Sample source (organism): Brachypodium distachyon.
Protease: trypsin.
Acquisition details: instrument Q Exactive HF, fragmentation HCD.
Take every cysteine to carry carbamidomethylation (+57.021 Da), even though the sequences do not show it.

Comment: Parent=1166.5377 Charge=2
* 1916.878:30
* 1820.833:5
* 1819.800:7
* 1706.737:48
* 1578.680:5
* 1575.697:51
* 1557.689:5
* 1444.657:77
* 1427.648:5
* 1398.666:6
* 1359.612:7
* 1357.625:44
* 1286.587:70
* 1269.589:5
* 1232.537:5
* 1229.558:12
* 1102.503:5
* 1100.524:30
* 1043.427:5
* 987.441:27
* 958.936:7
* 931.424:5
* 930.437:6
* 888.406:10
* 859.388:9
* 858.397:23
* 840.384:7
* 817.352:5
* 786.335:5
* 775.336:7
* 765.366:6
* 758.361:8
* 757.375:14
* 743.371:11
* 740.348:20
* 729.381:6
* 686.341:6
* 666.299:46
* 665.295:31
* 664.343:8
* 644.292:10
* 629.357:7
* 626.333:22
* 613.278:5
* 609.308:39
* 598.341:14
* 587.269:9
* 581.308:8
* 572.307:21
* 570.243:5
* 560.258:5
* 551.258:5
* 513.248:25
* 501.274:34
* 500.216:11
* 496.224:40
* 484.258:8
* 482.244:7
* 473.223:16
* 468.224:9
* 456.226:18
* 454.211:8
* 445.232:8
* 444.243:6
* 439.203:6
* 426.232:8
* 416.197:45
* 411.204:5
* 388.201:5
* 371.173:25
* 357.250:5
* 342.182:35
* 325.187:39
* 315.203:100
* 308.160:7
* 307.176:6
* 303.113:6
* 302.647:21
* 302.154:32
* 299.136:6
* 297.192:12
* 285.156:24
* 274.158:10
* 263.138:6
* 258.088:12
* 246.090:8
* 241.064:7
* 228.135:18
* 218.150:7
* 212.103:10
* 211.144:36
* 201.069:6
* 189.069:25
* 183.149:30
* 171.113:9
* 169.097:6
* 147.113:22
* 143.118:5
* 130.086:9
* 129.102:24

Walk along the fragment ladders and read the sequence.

The precursor ion (m/z 1166.5377, charge 2+) has a neutral mass of 2331.061 Da.

y ions in order from the C-terminus, measured from water plus a proton (19.018):
y1 147.113: +128.095 = K
y2 218.150: +71.037 = A
y3 315.203: +97.053 = P
y4 444.243: +129.040 = E
y? 572.307: +128.064 = possibly Q, or A + G (order not shown)
y? 686.341: +114.034 = N
y? 743.371: +57.030 = G
y? 858.397: +115.026 = a mass that would fit D
y? 987.441: +129.044 = E
y? 1100.524: +113.083 = L/I
y? 1229.558: +129.034 = E
y? 1286.587: +57.029 = G
y? 1357.625: +71.038 = A
y? 1444.657: +87.032 = S
y? 1575.697: +131.040 = M
y? 1706.737: +131.040 = M
y? 1916.878: +210.141 = possibly L/I + P (order not shown)
Beyond the last y ion, up to the whole peptide (MH+): 415.19 = a stretch that the mass alone does not identify

b series, N-terminal residue first, counted from a proton (1.007):
b2 189.069: +188.062 = possibly G + M, or S + T (order not shown)
b3 302.154: +113.085 = L/I
b4 416.197: +114.043 = N
b5 513.248: +97.051 = P
b6 626.333: +113.085 = L/I
b7 757.375: +131.042 = M
b8 888.406: +131.031 = M
b? 1232.537: +344.131 = a stretch that the mass alone does not identify

Combined: [gap 188.062]LNPLMMSAGELE[gap 115.026]GN[gap 128.064]EPAK. These steps give only the mass of each gap. Mass does not tell L from I, so L stands for either.

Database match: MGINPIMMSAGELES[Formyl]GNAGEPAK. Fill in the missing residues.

188.062: MG, 188.062 by calculation
115.026: S[Formyl], 115.027 by calculation
128.064: AG, 128.059 by calculation
Total: 2331.055 Da calculated, 2331.061 Da from the precursor.

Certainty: highly likely, 90%
Fragment assignments: 315.203 [y3], 1444.657 [y15], 1286.587 [y13], 1575.697 [y16], 1706.737 [y17], 416.197 [b4], 1357.625 [y14], 496.224 [b5-NH3], 325.187 [internal INP], 609.308 [b6-NH3], 211.144 [internal PI], 342.182 [internal PIM], 302.154 [b3], 1100.524 [y11], 1916.878 [y19], 183.149 [internal PI-CO], 987.441 [y10], 513.248 [b5], 189.069 [b2], 129.102 [y1-H2O], 285.156 [internal GIN], 858.397 [y9], 147.113 [y1], 626.333 [b6], 572.307 [y6], 740.348 [b7-NH3], 228.135 [internal IN], 456.226 [internal NPIM], 473.223 [internal PIMM], 757.375 [b7], 598.341 [a6], 297.192 [y3-H2O], 1229.558 [y12], 743.371 [y8], 888.406 [b8], 212.103 [internal NP], 274.158 [a3], 171.113 [internal GI], 130.086 [y1-NH3], 426.232 [y4-H2O], 958.936 [y19++], 218.150 [y2], 840.384 [y9-H2O], 729.381 [a7], 686.341 [y7], 444.243 [y4], 169.097 [internal PA], 560.258 [internal PIMMS], 1232.537 [b12], 388.201 [a4], 1557.689 [y16-H2O], 143.118 [internal GI-CO]